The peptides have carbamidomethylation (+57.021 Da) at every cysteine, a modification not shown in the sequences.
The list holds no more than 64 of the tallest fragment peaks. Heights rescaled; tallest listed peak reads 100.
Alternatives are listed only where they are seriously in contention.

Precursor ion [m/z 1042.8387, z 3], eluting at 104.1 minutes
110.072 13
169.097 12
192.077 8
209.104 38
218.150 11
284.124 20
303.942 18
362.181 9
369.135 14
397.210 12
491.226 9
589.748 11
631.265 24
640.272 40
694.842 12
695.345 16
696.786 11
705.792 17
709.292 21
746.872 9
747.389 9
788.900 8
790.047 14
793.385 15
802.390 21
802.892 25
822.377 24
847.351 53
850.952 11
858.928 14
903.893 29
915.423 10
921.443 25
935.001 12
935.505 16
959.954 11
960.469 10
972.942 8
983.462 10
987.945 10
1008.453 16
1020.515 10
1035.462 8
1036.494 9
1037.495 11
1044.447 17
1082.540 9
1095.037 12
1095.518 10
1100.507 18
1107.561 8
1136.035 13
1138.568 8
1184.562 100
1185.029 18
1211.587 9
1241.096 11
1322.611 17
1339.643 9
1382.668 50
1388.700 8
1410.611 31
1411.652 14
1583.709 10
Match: [Gln->pyro-Glu]-QIHEEEIRELQSQISDTSVVLSMDNSR
Estimated probability: 90%
Modifications: cyclisation to pyroglutamate on the N-terminus
Theoretical neutral mass: 3125.4935 Da
Explained intensity: 22%
Cleavages seen: 11 of 26
Order not fixed by the main ion series: Q1-H3, E5-Q11, S12-Q13, S15-D16, S22-R27
Fragment annotation: 709.292 y6, 822.377 y7, 921.443 y8, 1020.515 y9, 1107.561 y10, 362.181 b3, 491.226 b4, 694.842 b11 2+, 802.390 b13 2+, 858.928 b14 2+, 959.954 b16 2+, 793.385 b13-H2O 2+, 110.072 H immonium, 695.345 b11 2+ isotope, 802.892 b13 2+ isotope

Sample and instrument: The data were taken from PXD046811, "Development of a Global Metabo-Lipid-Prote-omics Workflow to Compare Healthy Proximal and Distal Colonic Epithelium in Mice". Organism: Mus musculus. Conditions of this sample: genotype: wild type; health: healthy. The enzyme used for digestion was trypsin. Instrument: Q Exactive HF-X, HCD.